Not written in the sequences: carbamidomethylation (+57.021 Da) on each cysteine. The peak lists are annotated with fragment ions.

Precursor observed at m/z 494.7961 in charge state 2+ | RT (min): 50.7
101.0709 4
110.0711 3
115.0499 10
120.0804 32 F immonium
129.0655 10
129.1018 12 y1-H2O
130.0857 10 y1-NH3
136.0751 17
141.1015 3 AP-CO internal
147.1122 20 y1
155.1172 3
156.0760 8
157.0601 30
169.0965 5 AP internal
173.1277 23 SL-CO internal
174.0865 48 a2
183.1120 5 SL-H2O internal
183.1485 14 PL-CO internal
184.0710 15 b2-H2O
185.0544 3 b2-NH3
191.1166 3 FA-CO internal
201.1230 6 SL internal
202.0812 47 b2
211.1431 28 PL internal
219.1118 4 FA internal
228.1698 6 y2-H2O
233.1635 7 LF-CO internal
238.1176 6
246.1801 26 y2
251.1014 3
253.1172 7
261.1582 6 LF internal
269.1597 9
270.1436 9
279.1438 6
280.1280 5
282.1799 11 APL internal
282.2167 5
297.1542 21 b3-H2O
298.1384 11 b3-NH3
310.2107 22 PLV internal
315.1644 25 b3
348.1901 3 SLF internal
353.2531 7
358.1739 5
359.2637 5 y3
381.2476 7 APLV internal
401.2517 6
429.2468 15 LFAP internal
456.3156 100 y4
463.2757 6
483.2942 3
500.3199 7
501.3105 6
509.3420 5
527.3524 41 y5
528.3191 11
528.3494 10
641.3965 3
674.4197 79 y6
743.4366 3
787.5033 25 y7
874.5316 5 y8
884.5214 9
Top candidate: NSLFAPLVK
P(correct): 99%
Molecular formula: C47H77N11O12 | Precursor error: +2.4 ppm | Bonds covered: 8 of 8 | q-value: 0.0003 | Order not shown by the fragments: none

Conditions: The analysed material came from Actinia fragacea. Protease: trypsin. For these measurements the instrument was Q Exactive HF.